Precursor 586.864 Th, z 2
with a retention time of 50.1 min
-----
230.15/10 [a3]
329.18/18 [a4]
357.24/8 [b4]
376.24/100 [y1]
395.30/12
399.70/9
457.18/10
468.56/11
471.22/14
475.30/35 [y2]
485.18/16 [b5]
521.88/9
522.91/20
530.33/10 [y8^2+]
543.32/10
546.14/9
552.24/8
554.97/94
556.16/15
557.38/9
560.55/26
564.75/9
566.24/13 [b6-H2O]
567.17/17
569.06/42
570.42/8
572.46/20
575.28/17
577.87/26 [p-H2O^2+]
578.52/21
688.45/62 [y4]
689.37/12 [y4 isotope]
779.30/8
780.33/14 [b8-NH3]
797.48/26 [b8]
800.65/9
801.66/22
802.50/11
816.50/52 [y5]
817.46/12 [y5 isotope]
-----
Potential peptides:
  ISGVQVNVK[+229.1629], 99%
Modified residues: a TMT 6/10/11-plex tag on K9 | Chemical formula: C49[13C]4H94N13[15N]O15 | Calculated mass: 1171.7128 Da | From protein: Chromodomain-helicase-DNA-binding protein 2 (CHD2, O14647) | Protein positions: 1212-1220 | Protein's organism: Homo sapiens

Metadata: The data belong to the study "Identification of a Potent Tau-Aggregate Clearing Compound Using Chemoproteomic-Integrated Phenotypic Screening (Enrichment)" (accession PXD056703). In terms of species, the sample is from Homo sapiens. Peptides were generated by digestion with trypsin. Mass spectrometer: Orbitrap Fusion Lumos. Fragmentation method: CID. The fragment scans are low resolution (about ±0.5 m/z).